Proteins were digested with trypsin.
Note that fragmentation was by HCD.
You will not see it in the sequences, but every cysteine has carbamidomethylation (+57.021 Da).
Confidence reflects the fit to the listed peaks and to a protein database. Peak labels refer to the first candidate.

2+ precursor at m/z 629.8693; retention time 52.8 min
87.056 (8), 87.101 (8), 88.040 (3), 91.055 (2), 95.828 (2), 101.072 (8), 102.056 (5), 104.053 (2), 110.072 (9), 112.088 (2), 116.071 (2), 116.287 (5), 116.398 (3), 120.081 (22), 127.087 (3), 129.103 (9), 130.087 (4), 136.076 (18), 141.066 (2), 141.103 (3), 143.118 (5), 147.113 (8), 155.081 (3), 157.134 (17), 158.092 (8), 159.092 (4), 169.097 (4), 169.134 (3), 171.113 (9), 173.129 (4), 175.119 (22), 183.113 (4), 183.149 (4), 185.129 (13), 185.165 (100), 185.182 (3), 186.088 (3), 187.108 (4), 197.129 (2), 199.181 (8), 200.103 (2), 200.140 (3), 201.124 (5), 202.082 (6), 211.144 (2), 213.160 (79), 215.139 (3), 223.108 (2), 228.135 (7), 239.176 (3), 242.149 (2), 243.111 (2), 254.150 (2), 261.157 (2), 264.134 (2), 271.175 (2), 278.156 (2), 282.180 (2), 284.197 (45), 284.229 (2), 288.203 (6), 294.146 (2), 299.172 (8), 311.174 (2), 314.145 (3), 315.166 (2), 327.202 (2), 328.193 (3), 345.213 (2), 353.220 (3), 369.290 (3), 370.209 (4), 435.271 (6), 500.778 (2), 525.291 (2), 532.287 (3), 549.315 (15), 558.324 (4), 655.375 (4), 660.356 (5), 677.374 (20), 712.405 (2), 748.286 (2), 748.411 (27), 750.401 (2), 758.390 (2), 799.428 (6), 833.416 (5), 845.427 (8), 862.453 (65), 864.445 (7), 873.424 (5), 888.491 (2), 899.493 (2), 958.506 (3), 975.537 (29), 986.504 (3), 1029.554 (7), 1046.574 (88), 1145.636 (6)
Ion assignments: {"175.119": "y1+ +R", "288.203": "y2+ +L", "435.271": "y3+ +F", "549.315": "y4+ +N", "677.374": "y5+ +Q", "748.411": "y6+ +A", "862.453": "y7+ +N", "975.537": "y8+ +L", "1046.574": "y9+ +A", "1145.636": "y10+ +V", "213.160": "b2+ +IV", "284.197": "b3+ +A", "158.092": "y1-NH3+", "271.175": "y2-NH3+", "532.287": "y4-NH3+", "845.427": "y7-NH3+", "958.506": "y8-NH3+", "1029.554": "y9-NH3+", "185.165": "a2+", "143.118": "int(VA-CO)", "157.134": "int(AL-CO)", "171.113": "int(VA)", "185.129": "int(AL)", "186.088": "int(NA)", "200.103": "int(AQ)", "200.140": "int(LN-CO)", "228.135": "int(LN)", "243.111": "int(QN)", "261.157": "int(FL)", "299.172": "int(ALN)", "314.145": "int(NAQ)", "370.209": "int(ALNA)", "87.056": "Imm-N", "101.072": "Imm-Q", "112.088": "Imm-R-NH3", "120.081": "Imm-F"}
Proposed sequence: IVALNAQNFLR
Assignment confidence: high
Chemical formula: C57H95N17O15; Calculated monoisotopic mass: 1257.7194 Da; Mass error: +3.7 ppm; Bonds covered: 10 of 10; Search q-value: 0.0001; Measured neutral mass: 1257.724 Da; Order not fixed by the main ion series: none